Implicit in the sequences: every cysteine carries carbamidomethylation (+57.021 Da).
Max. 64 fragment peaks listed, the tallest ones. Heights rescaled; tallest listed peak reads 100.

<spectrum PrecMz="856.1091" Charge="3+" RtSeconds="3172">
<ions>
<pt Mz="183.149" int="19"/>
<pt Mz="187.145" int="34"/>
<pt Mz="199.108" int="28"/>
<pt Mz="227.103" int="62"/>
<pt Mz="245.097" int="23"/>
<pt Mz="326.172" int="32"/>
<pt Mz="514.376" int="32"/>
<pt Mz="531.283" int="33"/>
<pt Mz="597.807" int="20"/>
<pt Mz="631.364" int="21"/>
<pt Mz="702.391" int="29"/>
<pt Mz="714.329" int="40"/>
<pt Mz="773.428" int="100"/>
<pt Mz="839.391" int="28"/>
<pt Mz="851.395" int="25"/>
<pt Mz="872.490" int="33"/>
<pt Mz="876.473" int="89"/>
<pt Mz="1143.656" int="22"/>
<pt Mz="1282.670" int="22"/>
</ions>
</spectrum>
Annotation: 631.364: y6, 702.391: y7, 773.428: y8, 872.490: y9, 1143.656: y12, 714.329: b6, 851.395: b7, 839.391: b16-NH3++
Candidates:
1) GRYEAHHGVTISDSALVAAAALSNR [probable, 90%]
Mods: none; Formula: C109H176N36O36; Error: +0.3 ppm; Share of listed intensity explained: 43%; Precursor neutral mass: 2565.305 Da

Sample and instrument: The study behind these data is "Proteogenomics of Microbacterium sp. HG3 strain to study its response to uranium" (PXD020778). The sample was taken from Microbacterium sp. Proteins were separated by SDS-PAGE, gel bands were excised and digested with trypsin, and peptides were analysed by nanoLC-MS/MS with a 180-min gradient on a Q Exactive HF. Sample details: strain: HG3. Protein digestion was performed with trypsin. The peptides were measured on Q Exactive HF.